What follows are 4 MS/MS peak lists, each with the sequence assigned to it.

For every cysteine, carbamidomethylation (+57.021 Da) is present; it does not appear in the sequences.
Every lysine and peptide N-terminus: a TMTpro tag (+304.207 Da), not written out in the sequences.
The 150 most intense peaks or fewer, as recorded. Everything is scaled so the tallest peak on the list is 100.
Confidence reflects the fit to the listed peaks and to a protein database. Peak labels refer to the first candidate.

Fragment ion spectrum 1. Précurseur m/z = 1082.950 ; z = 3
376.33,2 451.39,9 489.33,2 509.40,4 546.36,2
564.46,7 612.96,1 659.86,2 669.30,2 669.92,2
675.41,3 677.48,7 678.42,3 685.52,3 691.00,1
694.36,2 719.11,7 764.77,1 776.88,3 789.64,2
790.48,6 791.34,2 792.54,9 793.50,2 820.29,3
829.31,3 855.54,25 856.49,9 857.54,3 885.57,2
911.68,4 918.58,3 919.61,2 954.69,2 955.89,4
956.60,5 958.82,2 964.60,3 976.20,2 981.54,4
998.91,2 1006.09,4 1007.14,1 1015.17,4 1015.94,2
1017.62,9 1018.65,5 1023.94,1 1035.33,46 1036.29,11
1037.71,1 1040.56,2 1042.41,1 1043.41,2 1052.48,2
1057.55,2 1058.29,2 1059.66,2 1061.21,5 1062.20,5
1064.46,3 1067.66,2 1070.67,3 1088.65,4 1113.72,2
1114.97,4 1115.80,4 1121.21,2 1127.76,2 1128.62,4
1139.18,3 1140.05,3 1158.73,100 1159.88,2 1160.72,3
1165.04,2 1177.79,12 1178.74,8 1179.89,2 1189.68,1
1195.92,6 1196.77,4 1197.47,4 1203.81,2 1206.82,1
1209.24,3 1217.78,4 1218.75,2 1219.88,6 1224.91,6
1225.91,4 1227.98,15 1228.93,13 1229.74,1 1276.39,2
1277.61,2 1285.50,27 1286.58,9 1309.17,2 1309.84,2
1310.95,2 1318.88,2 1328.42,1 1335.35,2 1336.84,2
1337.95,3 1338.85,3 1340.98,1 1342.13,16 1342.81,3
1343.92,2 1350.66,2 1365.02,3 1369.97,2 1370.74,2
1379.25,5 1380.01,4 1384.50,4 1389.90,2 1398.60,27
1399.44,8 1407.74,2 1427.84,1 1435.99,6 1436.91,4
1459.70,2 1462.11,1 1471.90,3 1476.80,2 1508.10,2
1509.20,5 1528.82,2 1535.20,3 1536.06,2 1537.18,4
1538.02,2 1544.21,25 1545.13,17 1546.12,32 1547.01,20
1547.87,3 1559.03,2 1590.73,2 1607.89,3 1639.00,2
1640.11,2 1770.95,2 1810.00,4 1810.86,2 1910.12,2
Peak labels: 451.39 y1; 564.46 y2; 677.48 y3; 792.54 y4; 1224.91 y5; 1337.95 y6; 964.60 y12²⁺; 1015.17 y13²⁺; 1379.25 y20²⁺; 1435.99 y21²⁺; 489.33 b2; 675.41 b4; 790.48 b5; 918.58 b6; 1017.62 b7; 1088.65 b8; 1217.78 b9; 1318.88 b10; 1607.89 b13; 1810.00 b15; 1227.98 b18²⁺; 1285.50 b19²⁺; 1398.60 b21²⁺; 1342.13 b20²⁺ or y19-H2O²⁺; 678.42 y3 isotope; 791.34 b5 isotope; 793.50 y4 isotope; 919.61 b6 isotope; 1018.65 b7 isotope; 1225.91 y5 isotope; 1338.85 y6 isotope; 1810.86 b15 isotope
Likeliest peptide: ALGEDQVAETSAMSDVLKDILK at M+1 0.99
Modified residues: only the fixed ones
Chemical formula: C123[13C]21H244N28[15N]6O46S
Calculated monoisotopic mass: 3244.8046 Da
Share of listed intensity explained: 26%
Observed mass: 3245.828 Da (M+1 peak)

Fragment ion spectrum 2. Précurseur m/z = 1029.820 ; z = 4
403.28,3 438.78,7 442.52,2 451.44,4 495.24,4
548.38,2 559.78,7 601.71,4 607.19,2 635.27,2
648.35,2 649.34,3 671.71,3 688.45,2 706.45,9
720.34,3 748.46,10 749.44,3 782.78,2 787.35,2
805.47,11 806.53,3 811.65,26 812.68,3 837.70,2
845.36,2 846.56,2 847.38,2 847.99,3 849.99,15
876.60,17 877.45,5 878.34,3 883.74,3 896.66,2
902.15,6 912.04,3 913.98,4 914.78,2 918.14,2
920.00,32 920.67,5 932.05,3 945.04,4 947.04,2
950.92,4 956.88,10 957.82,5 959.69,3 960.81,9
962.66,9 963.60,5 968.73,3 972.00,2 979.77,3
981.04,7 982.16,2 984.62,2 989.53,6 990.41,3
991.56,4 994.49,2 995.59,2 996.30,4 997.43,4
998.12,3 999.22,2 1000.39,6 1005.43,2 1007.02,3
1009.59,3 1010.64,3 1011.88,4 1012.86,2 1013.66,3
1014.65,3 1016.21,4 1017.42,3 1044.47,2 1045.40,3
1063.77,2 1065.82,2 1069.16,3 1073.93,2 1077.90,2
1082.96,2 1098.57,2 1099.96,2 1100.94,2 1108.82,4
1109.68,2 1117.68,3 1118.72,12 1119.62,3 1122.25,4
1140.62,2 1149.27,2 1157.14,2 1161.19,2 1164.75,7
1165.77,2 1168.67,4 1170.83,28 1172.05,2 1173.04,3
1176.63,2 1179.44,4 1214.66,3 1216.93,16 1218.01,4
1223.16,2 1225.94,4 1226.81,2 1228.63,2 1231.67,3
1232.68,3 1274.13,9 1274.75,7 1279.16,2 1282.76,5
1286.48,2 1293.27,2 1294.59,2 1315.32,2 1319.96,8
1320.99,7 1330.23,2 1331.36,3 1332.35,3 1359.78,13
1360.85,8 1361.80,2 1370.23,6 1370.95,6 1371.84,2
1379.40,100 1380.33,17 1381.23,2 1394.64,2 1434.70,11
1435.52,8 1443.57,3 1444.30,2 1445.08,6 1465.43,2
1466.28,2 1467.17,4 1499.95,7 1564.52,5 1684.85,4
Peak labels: 451.44 y1; 883.74 y2; 1216.93 y13²⁺; 811.65 y13³⁺; 1274.13 y14²⁺; 849.99 y14³⁺; 1379.40 y16²⁺; 920.00 y16³⁺; 962.66 y17³⁺; 1499.95 y18²⁺; 1564.52 y19²⁺; 649.34 b3; 706.45 b4; 805.47 b5; 876.60 b6; 989.53 b7; 1118.72 b8; 1231.67 b9; 1359.78 b10; 688.45 b4-H2O; 956.88 y17-H2O³⁺ or y17-NH3³⁺; 1434.70 y17-H2O²⁺ or y17-NH3²⁺; 806.53 b5 isotope; 877.45 b6 isotope; 990.41 b7 isotope; 1119.62 b8 isotope; 1232.68 b9 isotope; 1360.85 b10 isotope
Likeliest peptide: TQDGVALEIQPLN[Deamidated]SQEGIDNEEKDKK 0.90
Modified residues: deamidation on N13
Chemical formula: C153[13C]28H299N37[15N]8O61
Calculated monoisotopic mass: 4115.2380 Da
Share of listed intensity explained: 44%
Observed mass: 4115.251 Da

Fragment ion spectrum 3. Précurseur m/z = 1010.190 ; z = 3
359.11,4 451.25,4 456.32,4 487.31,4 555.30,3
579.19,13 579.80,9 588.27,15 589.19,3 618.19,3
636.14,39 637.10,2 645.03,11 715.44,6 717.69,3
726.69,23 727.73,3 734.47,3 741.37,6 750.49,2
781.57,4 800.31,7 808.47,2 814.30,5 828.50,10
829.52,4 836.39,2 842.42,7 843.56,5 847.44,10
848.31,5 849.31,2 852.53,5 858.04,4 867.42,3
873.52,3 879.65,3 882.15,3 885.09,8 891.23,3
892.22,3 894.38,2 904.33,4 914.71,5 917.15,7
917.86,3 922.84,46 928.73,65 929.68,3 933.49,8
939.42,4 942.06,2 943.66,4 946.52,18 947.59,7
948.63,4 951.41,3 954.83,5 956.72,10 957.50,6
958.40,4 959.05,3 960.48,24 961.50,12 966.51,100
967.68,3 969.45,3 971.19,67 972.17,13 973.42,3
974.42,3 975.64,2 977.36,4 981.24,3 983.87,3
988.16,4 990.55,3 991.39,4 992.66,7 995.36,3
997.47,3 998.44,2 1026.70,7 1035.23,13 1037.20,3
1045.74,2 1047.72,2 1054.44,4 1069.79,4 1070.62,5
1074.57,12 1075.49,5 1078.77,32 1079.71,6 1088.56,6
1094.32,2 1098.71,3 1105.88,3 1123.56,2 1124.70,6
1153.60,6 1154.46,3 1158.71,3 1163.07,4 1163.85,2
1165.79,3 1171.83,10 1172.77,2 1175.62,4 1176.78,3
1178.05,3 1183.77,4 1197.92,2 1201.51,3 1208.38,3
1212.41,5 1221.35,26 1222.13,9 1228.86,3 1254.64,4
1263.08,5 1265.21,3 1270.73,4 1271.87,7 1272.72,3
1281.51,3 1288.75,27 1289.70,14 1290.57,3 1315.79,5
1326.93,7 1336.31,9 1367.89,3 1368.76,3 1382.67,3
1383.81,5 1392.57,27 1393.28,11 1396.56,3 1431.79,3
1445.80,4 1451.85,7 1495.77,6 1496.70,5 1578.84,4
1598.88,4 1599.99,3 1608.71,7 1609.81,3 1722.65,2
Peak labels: 487.31 y4; 873.52 y8; 960.48 y9; 1088.56 y10; 847.44 b5; 946.52 b6; 1074.57 b8; 1175.62 b9; 1288.75 b10; 645.03 b10²⁺; 1451.85 b11; 1598.88 b12; 971.19 b15²⁺; 1035.23 b16²⁺; 1078.77 b17²⁺; 1171.83 b19²⁺; 1221.35 b20²⁺; 1392.57 b23²⁺; 1270.73 b10-H2O; 588.27 y5 or b3-H2O; 848.31 b5 isotope; 947.59 b6 isotope; 961.50 y9 isotope; 1075.49 b8 isotope; 1176.78 b9 isotope; 1289.70 b10 isotope; 1599.99 b12 isotope
Likeliest peptide: EGDQIVGATIYFDNLQSGEVTQLLN 0.99
Modified residues: only the fixed ones
Chemical formula: C127[13C]7H211N31[15N]2O46
Calculated monoisotopic mass: 3027.5362 Da
Share of listed intensity explained: 32%
Observed mass: 3027.548 Da

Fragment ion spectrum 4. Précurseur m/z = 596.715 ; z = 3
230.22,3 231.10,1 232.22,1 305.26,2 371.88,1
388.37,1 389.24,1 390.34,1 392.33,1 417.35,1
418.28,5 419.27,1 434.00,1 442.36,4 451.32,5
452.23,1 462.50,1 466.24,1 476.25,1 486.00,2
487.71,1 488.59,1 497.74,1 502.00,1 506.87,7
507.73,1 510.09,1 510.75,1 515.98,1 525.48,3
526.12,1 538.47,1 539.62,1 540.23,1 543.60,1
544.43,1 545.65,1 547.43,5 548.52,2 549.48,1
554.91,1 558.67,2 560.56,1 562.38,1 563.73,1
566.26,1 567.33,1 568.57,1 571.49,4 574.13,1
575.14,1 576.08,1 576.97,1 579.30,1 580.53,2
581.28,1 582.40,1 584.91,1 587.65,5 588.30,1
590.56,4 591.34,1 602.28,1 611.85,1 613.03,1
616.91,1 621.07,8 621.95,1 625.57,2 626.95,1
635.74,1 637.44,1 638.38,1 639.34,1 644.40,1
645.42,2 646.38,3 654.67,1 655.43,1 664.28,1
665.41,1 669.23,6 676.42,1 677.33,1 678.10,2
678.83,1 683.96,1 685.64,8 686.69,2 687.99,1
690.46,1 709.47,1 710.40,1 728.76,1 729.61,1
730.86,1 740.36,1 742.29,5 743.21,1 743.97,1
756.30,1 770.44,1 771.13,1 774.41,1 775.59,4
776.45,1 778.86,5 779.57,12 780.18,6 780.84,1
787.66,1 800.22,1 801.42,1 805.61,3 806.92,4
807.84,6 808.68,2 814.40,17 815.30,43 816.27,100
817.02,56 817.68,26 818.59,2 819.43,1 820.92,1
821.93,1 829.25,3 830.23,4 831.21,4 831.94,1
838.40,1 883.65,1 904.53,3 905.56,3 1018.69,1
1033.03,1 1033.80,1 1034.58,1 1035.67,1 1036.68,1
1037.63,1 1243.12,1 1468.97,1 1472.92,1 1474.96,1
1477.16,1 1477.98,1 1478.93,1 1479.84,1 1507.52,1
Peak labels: 451.32 y1; 442.36 y2²⁺; 506.87 y3²⁺; 571.49 y4²⁺; 621.07 y5²⁺; 685.64 y6²⁺; 418.28 b1; 547.43 b2; 646.38 b3; 775.59 b4; 904.53 b5; 669.23 b6²⁺; 590.56 parent-H2O³⁺; 419.27 b1 isotope; 452.23 y1 isotope; 548.52 b2 isotope; 776.45 b4 isotope
Likeliest peptide: LEVEEKK at M+1 0.90
Modified residues: only the fixed ones
Chemical formula: C62[13C]21H142N12[15N]6O23
Calculated monoisotopic mass: 1786.1022 Da
Share of listed intensity explained: 14%
Observed mass: 1787.123 Da (M+1 peak)

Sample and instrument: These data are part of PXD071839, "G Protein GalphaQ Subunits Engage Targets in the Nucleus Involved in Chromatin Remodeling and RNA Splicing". Source species: Homo sapiens. The sample: strain: HEK293A; material: cells; extract: streptavidin pulldown of biotinylated proteins; multiplexed conditions: Galphaq(Q209L)-TurboID, Galphaq(wild type)-TurboID, TurboID-CaaX control. The proteins underwent trypsin digestion. Instrument used: Orbitrap Fusion. Fragmentation used: CID. Expect fragment mass errors of up to 0.5 m/z.